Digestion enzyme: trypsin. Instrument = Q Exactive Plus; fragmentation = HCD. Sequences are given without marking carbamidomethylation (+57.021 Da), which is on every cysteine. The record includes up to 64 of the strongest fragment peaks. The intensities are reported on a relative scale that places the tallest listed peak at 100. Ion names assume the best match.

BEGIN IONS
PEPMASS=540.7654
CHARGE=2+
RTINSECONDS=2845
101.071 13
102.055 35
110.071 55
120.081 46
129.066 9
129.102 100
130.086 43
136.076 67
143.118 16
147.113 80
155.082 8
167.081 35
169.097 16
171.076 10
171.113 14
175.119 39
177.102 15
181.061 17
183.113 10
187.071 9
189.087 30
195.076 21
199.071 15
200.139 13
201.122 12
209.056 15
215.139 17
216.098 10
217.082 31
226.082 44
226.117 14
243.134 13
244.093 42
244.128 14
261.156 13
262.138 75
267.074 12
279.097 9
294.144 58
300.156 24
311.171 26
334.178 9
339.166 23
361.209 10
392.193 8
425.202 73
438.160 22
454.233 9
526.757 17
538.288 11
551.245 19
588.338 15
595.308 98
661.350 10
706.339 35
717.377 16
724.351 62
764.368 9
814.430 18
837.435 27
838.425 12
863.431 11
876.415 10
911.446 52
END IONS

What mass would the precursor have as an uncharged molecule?
Result 1079.516 Da; calc: (m/z − 1.00728) × 2.

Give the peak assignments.
102.055 a1
129.102 y1-H2O
130.086 y1-NH3
136.076 imm Y
143.118 GL-CO internal
147.113 y1
171.113 GL internal
187.071 EG internal
215.139 LE-CO internal
216.098 a2
226.082 b2-H2O
243.134 LE internal
244.093 b2
244.128 y2-H2O
262.138 y2
279.097 YD internal
300.156 LEG internal
334.178 GLY internal
339.166 b3-H2O
425.202 y3
538.288 y4
595.308 y5
706.339 y6-H2O
724.351 y6
837.435 y7

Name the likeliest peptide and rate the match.
ENLEGLYDK (prob. 0.99)